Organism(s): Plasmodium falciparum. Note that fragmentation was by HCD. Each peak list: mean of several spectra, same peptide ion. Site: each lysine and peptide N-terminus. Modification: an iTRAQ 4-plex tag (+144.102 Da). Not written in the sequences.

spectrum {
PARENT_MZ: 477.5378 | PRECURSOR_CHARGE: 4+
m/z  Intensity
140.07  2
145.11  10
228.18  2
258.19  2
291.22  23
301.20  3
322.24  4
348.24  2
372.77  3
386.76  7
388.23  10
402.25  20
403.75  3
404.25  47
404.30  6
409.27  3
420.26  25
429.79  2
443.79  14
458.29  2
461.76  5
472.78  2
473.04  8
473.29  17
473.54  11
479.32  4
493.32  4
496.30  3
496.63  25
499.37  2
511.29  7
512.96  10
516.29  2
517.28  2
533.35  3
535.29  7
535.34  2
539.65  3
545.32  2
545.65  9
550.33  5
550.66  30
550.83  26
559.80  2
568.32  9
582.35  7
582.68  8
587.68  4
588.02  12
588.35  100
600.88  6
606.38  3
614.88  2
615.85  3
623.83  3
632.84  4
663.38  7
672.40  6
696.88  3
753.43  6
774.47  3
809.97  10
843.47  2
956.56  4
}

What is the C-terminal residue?
Lysine, written K.

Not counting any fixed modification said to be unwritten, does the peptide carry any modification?
No, none.

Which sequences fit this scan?
  LLKENVDKDEK - 0.99

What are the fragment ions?
- 404.25: y4 2+
- 550.66: y10 3+
- 550.83: b7 2+
- 420.26: y2
- 496.63: b9 3+
- 291.22: y1
- 402.25: y2-H2O
- 473.29: prec-NH3 4+
- 443.79: b5 2+
- 473.54: prec-NH3 4+ 13C
- 145.11: tag ion
- 388.23: internal DK
- 512.96: y9 3+
- 568.32: y7 2+
- 473.04: prec-H2O 4+
- 386.76: b4 2+
- 511.29: y6 2+
- 535.29: y3
- 461.76: y5 2+
- 493.32: b6 2+
- 322.24: b3 2+
- 632.84: y8 2+
- 623.83: y8-H2O 2+
- 539.65: b10 3+
- 559.80: y7-NH3 2+
- 458.29: b8 3+
- 517.28: y3-H2O
- 516.29: internal KEN
- 258.19: b1

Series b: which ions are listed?
b1, b3, b4, b5, b6, b7, b8, b9 and b10.

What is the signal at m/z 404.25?
The identity of the m/z 404.25 peak is y4 2+: the last 4 residues (KDEK), charge 2+.